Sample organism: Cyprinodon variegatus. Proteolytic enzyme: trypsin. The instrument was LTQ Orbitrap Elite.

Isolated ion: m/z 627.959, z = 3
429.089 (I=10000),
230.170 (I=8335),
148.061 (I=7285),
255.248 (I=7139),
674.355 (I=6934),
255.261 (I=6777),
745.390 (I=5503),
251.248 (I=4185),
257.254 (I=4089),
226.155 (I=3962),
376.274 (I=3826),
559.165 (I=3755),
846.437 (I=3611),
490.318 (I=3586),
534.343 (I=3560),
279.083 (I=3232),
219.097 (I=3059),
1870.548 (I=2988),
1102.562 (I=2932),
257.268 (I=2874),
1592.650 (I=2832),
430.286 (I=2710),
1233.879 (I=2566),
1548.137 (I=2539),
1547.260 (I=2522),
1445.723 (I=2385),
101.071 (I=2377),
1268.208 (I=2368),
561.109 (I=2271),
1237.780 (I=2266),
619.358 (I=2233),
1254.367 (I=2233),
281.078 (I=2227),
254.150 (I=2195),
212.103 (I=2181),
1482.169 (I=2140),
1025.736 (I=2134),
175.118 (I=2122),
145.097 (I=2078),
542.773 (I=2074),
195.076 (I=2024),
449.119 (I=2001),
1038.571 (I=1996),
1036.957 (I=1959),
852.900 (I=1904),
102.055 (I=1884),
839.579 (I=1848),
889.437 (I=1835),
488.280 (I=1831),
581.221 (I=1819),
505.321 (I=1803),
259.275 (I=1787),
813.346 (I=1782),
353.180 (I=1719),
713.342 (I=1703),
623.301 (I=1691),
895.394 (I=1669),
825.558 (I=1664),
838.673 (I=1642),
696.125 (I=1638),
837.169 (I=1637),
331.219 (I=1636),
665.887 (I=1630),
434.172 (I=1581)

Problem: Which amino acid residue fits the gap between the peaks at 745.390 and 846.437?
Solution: Measured gap 101.047 versus residue mass 101.048: a match to threonine (T).

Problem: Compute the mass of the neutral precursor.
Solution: The neutral mass is 1880.855 Da, from (m/z − 1.00728) × 3.

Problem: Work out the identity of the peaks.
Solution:
ion	m/z
y1	148.06
y2	219.10
b1	331.22
b2	430.29
b4	674.36
b5	745.39
b6	846.44
b9	1102.56
immonium Q	101.07
immonium E	102.06
cleaved tag	230.17

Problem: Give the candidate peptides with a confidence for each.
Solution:
1) [TMT6plex]-TVEDATGQAMETEAAE (99%)

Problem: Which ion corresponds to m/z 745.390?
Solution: The peak at m/z 745.390 is assigned to b5, which represents the first 5 residues (TVEDA), charge 1+.

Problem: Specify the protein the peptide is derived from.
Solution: Proliferation-associated 2G4, b (A0A3Q2CZB4), residues 377 to 392.

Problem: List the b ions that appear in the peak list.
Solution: b1, b2, b4, b5, b6 and b9.

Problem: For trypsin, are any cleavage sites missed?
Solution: There are none.